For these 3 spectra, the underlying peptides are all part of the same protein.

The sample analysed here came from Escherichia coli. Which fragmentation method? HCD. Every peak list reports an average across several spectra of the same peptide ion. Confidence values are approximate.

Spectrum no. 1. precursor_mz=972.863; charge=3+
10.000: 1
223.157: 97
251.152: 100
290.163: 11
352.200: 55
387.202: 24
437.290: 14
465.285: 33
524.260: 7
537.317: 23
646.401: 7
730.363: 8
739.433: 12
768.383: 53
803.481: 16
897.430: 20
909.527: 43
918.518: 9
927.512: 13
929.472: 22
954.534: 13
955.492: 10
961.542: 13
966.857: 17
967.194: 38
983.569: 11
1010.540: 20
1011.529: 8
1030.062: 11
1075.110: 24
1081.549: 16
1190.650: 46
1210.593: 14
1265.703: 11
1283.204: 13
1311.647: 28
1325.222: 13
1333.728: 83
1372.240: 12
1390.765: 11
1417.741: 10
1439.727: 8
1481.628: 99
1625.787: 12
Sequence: HITGKPIKFLGVGEKTEALEPFHPDR
Probability: 0.99
Other contenders: none in contention
Peak annotations: 387.202 -> y3, 524.260 -> y4, 768.383 -> y6, 897.430 -> y7, 1081.549 -> y9, 1210.593 -> y10, 1311.647 -> y11, 1439.727 -> y12, 1625.787 -> y14, 1190.650 -> y21^2+, 1283.204 -> y23^2+, 1333.728 -> y24^2+, 251.152 -> b2, 352.200 -> b3, 537.317 -> b5, 646.401 -> b12^2+, 739.433 -> b14^2+, 803.481 -> b15^2+, 1075.110 -> b20^2+, 1265.703 -> b23^2+, 1325.222 -> y24-NH3^2+, 909.527 -> b17-H2O^2+, 223.157 -> a2, 966.857 -> precursor-H2O^3+, 967.194 -> precursor-NH3^3+

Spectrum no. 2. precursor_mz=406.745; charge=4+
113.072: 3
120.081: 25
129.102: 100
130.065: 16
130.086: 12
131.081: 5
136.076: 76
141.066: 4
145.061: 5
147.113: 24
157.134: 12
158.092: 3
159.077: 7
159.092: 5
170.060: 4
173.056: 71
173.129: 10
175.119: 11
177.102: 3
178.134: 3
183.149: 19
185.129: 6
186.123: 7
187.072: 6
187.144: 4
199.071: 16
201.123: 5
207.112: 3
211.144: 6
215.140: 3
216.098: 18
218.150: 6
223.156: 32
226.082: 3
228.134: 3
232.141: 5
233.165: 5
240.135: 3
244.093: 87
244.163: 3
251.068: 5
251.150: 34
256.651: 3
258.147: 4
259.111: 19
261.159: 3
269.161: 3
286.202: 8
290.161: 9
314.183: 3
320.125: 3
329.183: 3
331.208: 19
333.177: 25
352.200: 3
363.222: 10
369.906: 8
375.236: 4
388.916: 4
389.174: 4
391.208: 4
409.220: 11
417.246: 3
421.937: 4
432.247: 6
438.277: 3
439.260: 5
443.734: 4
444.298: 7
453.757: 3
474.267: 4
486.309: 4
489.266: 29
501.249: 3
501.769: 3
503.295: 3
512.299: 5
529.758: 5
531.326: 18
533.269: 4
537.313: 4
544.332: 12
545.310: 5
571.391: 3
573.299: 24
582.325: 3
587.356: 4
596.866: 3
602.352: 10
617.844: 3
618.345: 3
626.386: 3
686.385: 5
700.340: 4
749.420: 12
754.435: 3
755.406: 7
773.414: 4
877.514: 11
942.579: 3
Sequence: HITGKPIKFLGVGEK
Probability: 0.99
Other contenders: none in contention
Peak annotations: 147.113 -> y1, 333.177 -> y3, 432.247 -> y4, 489.266 -> y5, 602.352 -> y6, 749.420 -> y7, 877.514 -> y8, 439.260 -> y8^2+, 544.332 -> y10^2+, 363.222 -> y10^3+, 251.150 -> b2, 352.200 -> b3, 409.220 -> b4, 537.313 -> b5, 269.161 -> b5^2+, 438.277 -> b8^2+, 596.866 -> b11^2+, 129.102 -> y1-H2O, 130.086 -> y1-NH3, 258.147 -> y2-H2O, 391.208 -> b4-H2O, 503.295 -> b9-NH3^2+, 223.156 -> a2, 417.246 -> FLGV internal, 486.309 -> PIKF internal, 120.081 -> imm(F)

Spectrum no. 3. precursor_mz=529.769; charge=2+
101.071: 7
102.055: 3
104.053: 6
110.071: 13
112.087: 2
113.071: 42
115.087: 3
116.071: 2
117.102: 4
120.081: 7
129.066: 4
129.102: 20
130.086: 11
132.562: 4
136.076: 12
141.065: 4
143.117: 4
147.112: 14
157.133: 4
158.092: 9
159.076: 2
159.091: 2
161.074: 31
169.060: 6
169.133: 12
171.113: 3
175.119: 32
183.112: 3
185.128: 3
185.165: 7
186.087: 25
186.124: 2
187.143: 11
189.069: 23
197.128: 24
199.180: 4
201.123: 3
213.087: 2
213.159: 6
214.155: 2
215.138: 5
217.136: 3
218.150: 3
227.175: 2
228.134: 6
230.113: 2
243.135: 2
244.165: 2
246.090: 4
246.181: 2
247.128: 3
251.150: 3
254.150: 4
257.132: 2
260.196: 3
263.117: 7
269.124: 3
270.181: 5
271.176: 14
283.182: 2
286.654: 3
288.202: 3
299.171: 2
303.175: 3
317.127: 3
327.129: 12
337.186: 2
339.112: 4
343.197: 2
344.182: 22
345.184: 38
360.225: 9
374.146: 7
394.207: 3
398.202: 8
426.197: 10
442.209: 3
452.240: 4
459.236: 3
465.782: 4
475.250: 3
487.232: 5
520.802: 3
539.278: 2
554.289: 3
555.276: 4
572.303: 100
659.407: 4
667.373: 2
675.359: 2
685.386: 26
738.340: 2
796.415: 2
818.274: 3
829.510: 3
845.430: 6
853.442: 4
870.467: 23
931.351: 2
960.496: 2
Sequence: GMGQIPDNVK
Probability: 0.99
Other contenders: none in contention
Peak annotations: 147.112 -> y1, 246.181 -> y2, 360.225 -> y3, 475.250 -> y4, 572.303 -> y5, 286.654 -> y5^2+, 685.386 -> y6, 343.197 -> y6^2+, 870.467 -> y8, 189.069 -> b2, 246.090 -> b3, 374.146 -> b4, 487.232 -> b5, 129.102 -> y1-H2O, 130.086 -> y1-NH3, 554.289 -> y5-H2O, 555.276 -> y5-NH3, 667.373 -> y6-H2O, 796.415 -> y7-NH3, 853.442 -> y8-NH3, 161.074 -> a2, 459.236 -> a5, 299.171 -> GQI internal, 317.127 -> MGQ internal, 327.129 -> PDN internal, 426.197 -> PDNV internal, 101.071 -> imm(Q), 104.053 -> imm(M)

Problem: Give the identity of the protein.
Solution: Signal recognition particle protein (ffh, P0AGD7).

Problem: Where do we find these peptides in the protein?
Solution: HITGKPIKFLGVGEK (264-278), HITGKPIKFLGVGEKTEALEPFHPDR (264-289), GMGQIPDNVK (356-365).

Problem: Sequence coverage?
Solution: 8%, that is 36 of 453 residues.